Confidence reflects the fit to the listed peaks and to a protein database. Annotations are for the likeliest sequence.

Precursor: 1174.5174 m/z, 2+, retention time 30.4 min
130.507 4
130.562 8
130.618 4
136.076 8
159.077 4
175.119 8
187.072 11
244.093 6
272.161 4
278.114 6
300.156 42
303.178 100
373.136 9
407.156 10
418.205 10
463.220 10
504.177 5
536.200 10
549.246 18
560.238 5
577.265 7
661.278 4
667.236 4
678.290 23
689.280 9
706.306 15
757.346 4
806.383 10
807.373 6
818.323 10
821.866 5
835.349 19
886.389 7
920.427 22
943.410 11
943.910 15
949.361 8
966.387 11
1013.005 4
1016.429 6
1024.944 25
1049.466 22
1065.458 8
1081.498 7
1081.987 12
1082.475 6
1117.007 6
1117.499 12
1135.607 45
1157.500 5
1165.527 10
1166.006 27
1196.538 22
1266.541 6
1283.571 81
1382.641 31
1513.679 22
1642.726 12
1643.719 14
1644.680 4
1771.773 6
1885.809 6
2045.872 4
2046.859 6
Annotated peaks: [(303.178, "y2"), (1283.571, "y10"), (300.156, "b3"), (1382.641, "y11"), (1166.006, "precursor-NH3++"), (1024.944, "y16++"), (678.290, "y5"), (1196.538, "y9"), (1049.466, "y8"), (1513.679, "y12"), (920.427, "y7"), (835.349, "b7"), (549.246, "y4"), (706.306, "b6"), (943.910, "y15++ M+1"), (1643.719, "y13 M+1"), (1117.499, "y18++ M+1"), (1642.726, "y13"), (966.387, "b8"), (187.072, "b2"), (943.410, "y15++"), (806.383, "y6"), (418.205, "y3"), (463.220, "b4"), (407.156, "int YNE"), (818.323, "b7-NH3"), (536.200, "int YNEE"), (689.280, "b6-NH3"), (373.136, "int NEE"), (949.361, "b8-NH3"), (175.119, "y1"), (1065.458, "b9"), (136.076, "imm Y"), (886.389, "y14++"), (577.265, "b5"), (278.114, "int YN"), (1016.429, "y16-NH3++"), (1771.773, "y14"), (1266.541, "y10-NH3"), (244.093, "int NE"), (1117.007, "y18++"), (1885.809, "y15"), (560.238, "b5-NH3"), (504.177, "int NEEM"), (821.866, "y13++"), (272.161, "a3"), (757.346, "y12++"), (159.077, "a2")]
Sequence: DAIYNEEMVSFENKEMDQR
Match confidence: almost certain, 99%
Not ruled out: n/a
Mods: none
Precursor mass error: +4.5 ppm
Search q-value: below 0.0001
Observed mass: 2347.020 Da
Order taken from the database: none

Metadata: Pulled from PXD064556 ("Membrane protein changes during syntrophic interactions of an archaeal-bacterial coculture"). Species listed for the study: Nitratidesulfovibrio vulgaris str. Hildenborough and Methanococcus maripaludis S2. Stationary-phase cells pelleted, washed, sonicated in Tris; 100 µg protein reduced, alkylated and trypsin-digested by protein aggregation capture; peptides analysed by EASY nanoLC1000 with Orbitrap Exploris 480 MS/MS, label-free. Sample details: treatment: monoculture; material: whole cells; medium: CCMA medium, anaerobic, 37 °C; time: stationary phase. Proteolysis was carried out with trypsin. How were the spectra acquired? On Orbitrap Exploris 480, using HCD.